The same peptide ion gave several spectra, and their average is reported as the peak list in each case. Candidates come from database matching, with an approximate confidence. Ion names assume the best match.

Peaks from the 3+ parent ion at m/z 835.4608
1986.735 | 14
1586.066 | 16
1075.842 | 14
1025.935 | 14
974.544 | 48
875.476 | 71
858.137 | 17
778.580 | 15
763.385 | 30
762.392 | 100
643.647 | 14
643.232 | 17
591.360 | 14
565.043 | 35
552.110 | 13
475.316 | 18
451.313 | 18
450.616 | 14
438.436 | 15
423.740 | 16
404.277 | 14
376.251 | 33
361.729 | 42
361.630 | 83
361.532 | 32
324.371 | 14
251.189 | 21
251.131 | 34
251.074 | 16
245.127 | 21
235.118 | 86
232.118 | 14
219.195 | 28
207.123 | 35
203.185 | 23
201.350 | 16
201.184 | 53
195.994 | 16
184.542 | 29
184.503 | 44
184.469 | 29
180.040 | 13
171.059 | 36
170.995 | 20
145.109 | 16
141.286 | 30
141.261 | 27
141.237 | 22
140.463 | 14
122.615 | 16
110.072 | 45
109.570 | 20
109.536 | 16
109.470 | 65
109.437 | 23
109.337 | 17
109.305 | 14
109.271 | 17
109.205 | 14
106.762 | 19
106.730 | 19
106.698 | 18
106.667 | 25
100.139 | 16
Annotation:
451.313: y1
376.251: b1
475.316: b2
762.392: b5
875.476: b6
974.544: b7
110.072: immonium H
763.385: b5 iso1
Interpretation: (itraq8)-AVGDDIVPHVMPFIEEK(itraq8) (confidence 90%)
Mods: an iTRAQ 8-plex tag on the N-terminus and an iTRAQ 8-plex tag on K17; Formula: C100[13C]14H182N26[15N]2O32S; Calculated mass: 2503.3606 Da; Share of listed intensity explained: 21%; Taxon: Arabidopsis thaliana; Stretches of unproven order: G3-D5, P8-E16

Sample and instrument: The biological source of the sample is Arabidopsis thaliana. Frag. method: HCD.